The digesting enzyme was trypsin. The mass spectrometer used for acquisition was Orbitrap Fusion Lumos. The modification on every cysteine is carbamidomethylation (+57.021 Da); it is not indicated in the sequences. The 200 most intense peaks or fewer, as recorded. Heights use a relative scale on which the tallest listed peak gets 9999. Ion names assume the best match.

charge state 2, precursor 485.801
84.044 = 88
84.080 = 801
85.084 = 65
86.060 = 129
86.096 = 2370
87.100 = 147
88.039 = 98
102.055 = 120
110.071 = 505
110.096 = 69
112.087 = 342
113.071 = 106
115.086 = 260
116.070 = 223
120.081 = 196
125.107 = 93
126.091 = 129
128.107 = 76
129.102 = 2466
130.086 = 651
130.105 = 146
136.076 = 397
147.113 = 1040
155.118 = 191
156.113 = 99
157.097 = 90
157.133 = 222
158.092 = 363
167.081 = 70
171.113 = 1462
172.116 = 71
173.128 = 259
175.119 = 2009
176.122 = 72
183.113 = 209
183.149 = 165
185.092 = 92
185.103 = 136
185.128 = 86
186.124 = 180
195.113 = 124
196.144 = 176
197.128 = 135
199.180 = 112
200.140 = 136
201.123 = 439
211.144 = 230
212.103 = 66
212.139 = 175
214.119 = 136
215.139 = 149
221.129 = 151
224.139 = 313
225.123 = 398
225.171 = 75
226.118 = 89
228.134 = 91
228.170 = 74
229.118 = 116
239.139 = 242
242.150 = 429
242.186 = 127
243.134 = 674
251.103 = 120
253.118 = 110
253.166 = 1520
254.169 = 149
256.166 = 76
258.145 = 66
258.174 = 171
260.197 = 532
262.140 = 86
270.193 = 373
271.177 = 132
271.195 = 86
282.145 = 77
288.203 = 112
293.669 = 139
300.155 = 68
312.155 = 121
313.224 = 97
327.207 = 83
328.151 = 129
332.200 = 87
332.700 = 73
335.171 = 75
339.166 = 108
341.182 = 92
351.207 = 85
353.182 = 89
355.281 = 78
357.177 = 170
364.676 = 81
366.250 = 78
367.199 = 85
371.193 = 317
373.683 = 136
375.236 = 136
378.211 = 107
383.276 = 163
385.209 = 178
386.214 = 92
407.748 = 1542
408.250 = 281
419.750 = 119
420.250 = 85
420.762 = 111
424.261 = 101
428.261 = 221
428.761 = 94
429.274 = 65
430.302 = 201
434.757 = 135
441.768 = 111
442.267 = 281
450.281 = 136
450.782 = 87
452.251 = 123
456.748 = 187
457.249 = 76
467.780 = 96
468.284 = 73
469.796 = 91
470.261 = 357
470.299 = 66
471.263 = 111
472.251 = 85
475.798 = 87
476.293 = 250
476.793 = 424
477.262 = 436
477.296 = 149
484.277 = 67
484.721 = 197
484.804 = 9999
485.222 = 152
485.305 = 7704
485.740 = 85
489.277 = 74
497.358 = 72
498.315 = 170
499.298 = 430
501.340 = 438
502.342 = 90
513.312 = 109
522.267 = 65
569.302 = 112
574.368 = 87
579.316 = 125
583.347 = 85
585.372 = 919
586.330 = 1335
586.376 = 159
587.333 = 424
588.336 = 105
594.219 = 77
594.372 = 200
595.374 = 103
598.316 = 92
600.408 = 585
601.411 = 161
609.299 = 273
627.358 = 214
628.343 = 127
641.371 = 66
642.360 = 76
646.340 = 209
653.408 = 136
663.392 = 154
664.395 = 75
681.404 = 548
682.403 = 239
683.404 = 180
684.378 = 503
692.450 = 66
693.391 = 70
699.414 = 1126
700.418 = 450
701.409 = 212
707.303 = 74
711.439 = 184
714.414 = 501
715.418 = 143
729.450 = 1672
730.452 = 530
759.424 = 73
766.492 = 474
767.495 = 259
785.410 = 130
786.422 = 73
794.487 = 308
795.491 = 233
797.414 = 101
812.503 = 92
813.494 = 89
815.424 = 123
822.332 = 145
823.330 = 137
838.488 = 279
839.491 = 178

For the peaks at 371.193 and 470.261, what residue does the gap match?
Here the gap is 99.068, a match for valine (V) with its residue mass of 99.068.

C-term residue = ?
That is lysine (K).

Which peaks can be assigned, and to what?
84.04 → Imm-E-H2O
84.08 → Imm-K-NH3
85.08 → Imm-K-NH3 M+1
86.06 → a1
86.10 → Imm-L/I
87.10 → Imm-L/I M+1
102.06 → Imm-E
129.10 → y1-H2O
130.09 → y1-NH3
130.11 → y1-H2O M+1
147.11 → y1
224.14 → b2-H2O
225.12 → b2-NH3
228.13 → internal-VAG
242.15 → b2
242.19 → y2-H2O
260.20 → y2
282.15 → internal-EVA-H2O
300.16 → internal-EVA
353.18 → b3-H2O
357.18 → internal-EVAG
371.19 → b3
420.76 → y8-NH3 2+
429.27 → y8 2+
430.30 → y4
442.27 → a4
452.25 → b4-H2O
470.26 → b4
471.26 → b4 M+1
476.79 → prec-H2O 2+
477.30 → prec-H2O 2+ M+1
501.34 → y5
502.34 → y5 M+1
598.32 → b6
600.41 → y6
601.41 → y6 M+1
693.39 → b7-H2O
711.44 → y7-H2O
729.45 → y7
730.45 → y7 M+1

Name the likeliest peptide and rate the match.
(+42.01)-AKEVAGLIK
Conf.: high, 95%

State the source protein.
Large ribosomal subunit protein uL11 (rplK, A0A0H5B2V0), residues 2 to 10.

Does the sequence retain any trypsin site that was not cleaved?
After K2; 1 in total.